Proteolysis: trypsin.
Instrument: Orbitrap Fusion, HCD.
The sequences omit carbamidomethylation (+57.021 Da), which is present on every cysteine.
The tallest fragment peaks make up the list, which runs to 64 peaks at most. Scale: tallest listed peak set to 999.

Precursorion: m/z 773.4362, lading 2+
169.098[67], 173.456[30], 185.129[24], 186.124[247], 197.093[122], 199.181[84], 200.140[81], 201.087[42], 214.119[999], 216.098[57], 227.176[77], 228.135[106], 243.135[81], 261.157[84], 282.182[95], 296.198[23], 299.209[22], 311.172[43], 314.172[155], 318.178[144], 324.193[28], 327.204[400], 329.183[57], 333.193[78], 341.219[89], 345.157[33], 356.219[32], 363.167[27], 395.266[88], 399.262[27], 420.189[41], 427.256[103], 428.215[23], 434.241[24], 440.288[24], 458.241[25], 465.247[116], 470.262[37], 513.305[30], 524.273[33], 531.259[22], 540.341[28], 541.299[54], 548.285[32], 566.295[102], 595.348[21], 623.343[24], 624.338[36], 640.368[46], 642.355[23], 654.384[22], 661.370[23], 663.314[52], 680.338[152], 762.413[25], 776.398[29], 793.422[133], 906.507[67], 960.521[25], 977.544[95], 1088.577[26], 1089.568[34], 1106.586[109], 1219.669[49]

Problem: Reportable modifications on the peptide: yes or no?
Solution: No modifications to list.

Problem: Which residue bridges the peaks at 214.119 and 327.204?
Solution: A gap of 113.085 fits leucine or isoleucine (L/I), residue mass 113.084.

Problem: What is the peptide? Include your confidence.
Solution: {"VNLLEAIINTFGKN": "very strong, 99%"}

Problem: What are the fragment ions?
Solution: AI internal = 185.129, a2 = 186.124, b2-NH3 = 197.093, LL-CO internal = 199.181, NL-CO internal = 200.140, EA internal = 201.087, b2 = 214.119, NT internal = 216.098, LL internal = 227.176, NL internal = 228.135, LE internal = 243.135, y2 = 261.157, a3 = 299.209, INT-H2O internal = 311.172, LEA internal = 314.172, y3 = 318.178, b3 = 327.204, INT internal = 329.183, FGK internal = 333.193, NLL internal = 341.219, NTF-H2O internal = 345.157, LLE internal = 356.219, NTF internal = 363.167, NTFG internal = 420.189, LLEA internal = 427.256, TFGK internal = 434.241, b4 = 440.288, y4 = 465.247, NLLE internal = 470.262, y5-H2O = 548.285, y5 = 566.295, b6-NH3 = 623.343, b6 = 640.368, y6-NH3 = 663.314, y6 = 680.338, y7-NH3 = 776.398, y7 = 793.422, y8 = 906.507, y9-NH3 = 960.521, y9 = 977.544, y10-H2O = 1088.577, y10-NH3 = 1089.568, y10 = 1106.586, y11 = 1219.669

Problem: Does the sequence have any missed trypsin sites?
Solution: 1, after K13.

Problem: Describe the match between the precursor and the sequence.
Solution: The computed m/z is 773.4354; the error is therefore +1.0 ppm.

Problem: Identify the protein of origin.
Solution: Uncharacterized protein (HMPREF0397_0071, D5RA36), residues 248 to 261.

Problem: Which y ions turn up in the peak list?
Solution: y2, y3, y4, y5, y6, y7, y8, y9, y10 and y11.